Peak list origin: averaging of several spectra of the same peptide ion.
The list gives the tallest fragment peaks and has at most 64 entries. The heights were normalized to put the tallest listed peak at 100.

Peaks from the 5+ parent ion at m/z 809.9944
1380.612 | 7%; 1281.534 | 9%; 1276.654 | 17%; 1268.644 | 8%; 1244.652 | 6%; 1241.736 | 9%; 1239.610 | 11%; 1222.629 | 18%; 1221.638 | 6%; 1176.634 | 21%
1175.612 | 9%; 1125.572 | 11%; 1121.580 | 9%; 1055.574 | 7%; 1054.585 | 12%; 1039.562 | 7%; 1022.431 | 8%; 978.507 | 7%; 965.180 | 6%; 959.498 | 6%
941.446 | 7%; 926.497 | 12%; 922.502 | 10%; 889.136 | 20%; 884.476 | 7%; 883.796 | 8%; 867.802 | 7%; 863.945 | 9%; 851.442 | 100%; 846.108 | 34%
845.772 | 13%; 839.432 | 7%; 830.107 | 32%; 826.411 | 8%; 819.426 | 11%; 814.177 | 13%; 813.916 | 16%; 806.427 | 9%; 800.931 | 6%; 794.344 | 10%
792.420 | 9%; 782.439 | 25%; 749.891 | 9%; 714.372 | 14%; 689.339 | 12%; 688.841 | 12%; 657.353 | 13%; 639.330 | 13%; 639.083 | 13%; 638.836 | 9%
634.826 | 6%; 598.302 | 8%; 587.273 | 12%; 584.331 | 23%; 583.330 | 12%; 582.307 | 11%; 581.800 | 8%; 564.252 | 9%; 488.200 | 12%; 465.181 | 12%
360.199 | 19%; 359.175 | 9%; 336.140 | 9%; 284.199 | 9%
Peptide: GFMEVETPMMQVIPGGASARPFITHHN(deam)ALDLDMYLR (confidence 0.90)
Mods: deamidation on N27; Calculated monoisotopic mass: 4044.9359 Da; Intensity explained: 15%; Cleavages seen: 11 of 35; Protein match: Lysine--tRNA ligase, heat inducible (lysU, P0A8N5)
Ion assignments: {"y4": 582.307, "y22^3+": 819.426, "y25^3+": 922.502, "y26^3+": 965.180, "b3": 336.140, "b4": 465.181, "b5": 564.252, "b7": 794.344, "b9": 1022.431, "b11": 1281.534, "b12": 1380.612, "b26^3+": 941.446, "y6-18": 792.420, "y23-17^2+": 1268.644}

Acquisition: Organism: Escherichia coli. Peptides were fragmented with HCD.